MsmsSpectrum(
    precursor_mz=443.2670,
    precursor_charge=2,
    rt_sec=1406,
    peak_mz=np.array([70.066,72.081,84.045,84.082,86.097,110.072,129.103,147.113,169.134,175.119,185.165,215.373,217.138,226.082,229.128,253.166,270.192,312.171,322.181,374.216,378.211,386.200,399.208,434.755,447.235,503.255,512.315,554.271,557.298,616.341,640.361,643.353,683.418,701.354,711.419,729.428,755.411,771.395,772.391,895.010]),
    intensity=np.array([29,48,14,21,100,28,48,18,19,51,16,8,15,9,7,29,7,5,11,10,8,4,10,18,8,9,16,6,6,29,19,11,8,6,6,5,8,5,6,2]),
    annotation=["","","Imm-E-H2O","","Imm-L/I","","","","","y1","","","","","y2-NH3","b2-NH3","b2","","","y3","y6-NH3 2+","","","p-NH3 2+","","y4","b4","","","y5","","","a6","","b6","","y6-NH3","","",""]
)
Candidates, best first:
1) IRLEQAR, about even

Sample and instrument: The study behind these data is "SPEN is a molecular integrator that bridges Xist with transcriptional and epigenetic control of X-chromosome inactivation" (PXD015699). Species of origin: Mus musculus. Recorded for this sample: material: nuclear extract; extract: GFP-trap immunoprecipitate. The proteins were cleaved with trypsin. Which instrument and fragmentation? Q Exactive HF-X and HCD.